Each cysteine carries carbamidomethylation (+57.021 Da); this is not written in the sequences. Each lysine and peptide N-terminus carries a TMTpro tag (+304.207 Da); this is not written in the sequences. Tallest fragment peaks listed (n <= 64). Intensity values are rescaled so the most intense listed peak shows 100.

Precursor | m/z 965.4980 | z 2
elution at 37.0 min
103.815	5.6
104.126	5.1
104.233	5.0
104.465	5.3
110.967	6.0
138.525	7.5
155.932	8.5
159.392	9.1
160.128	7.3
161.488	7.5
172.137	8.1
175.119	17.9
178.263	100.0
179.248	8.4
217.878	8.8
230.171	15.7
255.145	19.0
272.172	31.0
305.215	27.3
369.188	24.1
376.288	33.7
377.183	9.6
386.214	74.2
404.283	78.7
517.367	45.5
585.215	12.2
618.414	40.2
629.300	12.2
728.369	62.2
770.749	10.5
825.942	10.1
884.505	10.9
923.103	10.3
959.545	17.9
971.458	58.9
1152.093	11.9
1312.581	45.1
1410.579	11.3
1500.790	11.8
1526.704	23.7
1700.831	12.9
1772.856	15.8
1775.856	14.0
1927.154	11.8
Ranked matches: {"VLTPEDQDVQDNPR": "high, 99%"}
Monoisotopic mass: 1928.9764 Da | Precursor mass error: +2.6 ppm | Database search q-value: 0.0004 | Measured neutral mass: 1928.981 Da | Order taken from the database: P4-D6, Q7-D8, Q10-D11
Peak assignments: [(175.12, "y1"), (255.15, "y2-17"), (272.17, "y2"), (305.22, "cleaved tag"), (369.19, "y3-17"), (376.29, "a1"), (386.21, "y3"), (404.28, "b1"), (517.37, "b2"), (585.22, "int PEDQD"), (618.41, "b3"), (629.30, "y5"), (728.37, "y6"), (959.55, "b6"), (971.46, "y8"), (1312.58, "y11"), (1526.70, "y13")]

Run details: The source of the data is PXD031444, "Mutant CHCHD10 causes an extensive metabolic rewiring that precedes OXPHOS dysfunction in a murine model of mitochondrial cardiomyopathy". Source species: Mus musculus. Sample details: material: heart. Protease: trypsin. Fragmentation by HCD; spectra measured on Orbitrap Fusion Lumos.